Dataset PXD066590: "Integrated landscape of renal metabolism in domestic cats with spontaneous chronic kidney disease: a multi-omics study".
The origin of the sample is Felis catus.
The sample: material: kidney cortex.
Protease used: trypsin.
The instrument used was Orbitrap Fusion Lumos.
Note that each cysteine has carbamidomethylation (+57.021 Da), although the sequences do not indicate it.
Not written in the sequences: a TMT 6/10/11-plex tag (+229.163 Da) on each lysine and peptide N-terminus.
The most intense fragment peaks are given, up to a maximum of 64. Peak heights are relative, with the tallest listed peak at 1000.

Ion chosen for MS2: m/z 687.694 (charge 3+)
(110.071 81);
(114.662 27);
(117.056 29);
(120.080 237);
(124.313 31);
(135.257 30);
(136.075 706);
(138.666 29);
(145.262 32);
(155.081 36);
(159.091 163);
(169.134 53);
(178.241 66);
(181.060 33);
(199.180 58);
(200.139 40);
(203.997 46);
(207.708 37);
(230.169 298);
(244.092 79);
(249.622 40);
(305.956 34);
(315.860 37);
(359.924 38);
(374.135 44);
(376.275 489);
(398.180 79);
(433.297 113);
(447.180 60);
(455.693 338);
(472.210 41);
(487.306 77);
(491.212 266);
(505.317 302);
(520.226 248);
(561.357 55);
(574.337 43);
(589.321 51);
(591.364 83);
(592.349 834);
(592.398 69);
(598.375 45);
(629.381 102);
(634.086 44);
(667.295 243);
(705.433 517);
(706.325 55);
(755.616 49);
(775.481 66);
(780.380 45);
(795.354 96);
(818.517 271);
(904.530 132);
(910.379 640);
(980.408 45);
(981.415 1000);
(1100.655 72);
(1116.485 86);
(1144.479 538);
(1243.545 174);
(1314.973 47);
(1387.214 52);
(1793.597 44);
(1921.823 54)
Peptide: not identified
Measured neutral mass: 2060.060 Da